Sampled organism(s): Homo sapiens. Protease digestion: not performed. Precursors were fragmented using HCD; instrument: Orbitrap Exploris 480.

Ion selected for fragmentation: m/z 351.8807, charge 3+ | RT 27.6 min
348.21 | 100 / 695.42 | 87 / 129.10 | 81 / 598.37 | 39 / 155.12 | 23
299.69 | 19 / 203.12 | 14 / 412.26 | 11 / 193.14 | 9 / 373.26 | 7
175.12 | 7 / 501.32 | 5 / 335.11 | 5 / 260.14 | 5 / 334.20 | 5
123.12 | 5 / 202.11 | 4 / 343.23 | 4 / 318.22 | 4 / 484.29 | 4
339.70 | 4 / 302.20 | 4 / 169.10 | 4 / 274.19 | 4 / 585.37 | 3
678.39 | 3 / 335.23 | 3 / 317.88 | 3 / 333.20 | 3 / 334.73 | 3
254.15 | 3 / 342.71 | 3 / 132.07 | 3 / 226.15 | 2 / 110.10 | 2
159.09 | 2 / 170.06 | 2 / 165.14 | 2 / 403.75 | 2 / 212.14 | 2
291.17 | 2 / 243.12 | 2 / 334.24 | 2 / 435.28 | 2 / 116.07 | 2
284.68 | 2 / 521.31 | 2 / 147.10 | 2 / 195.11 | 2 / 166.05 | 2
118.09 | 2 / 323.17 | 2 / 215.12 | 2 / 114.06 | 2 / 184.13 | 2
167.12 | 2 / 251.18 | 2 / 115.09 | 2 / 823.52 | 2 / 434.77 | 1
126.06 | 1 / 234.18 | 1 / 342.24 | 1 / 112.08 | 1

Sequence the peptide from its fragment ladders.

The precursor's neutral mass is 1052.620 Da, given m/z 351.8807 and charge 3+.

y ladder, starting at 19.018 for water plus a proton, read from the C-terminus:
y1 175.12: +156.10 = R
y2 274.19: +99.07 = V
y3 373.26: +99.07 = V
y4 501.32: +128.06 = Q
y5 598.37: +97.05 = P
y6 695.42: +97.05 = P
y7 823.52: +128.10 = K
Mass difference, last y ion to MH+: 230.11 = a gap that fits E + T, or M + V (order open)

These singly charged ions give only part of the sequence: (230.11 Da)KPPQVVR.

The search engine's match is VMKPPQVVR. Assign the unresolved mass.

- VM: calculated 230.109, observed 230.11
Calculated mass 1052.616 Da; observed 1052.620 Da.

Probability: 0.99
Fragment matches: 175.12 -> y1 | 274.19 -> y2 | 373.26 -> y3 | 501.32 -> y4 | 598.37 -> y5 | 299.69 -> y5 2+ | 695.42 -> y6 | 348.21 -> y6 2+ | 823.52 -> y7 | 412.26 -> y7 2+ | 484.29 -> y4-NH3 | 291.17 -> y5-NH3 2+ | 678.39 -> y6-NH3 | 339.70 -> y6-NH3 2+ | 403.75 -> y7-NH3 2+ | 203.12 -> a2 | 167.12 -> internal PP-CO | 195.11 -> internal PP | 226.15 -> internal KP | 260.14 -> internal MK | 323.17 -> internal PPQ | 521.31 -> internal PPQVV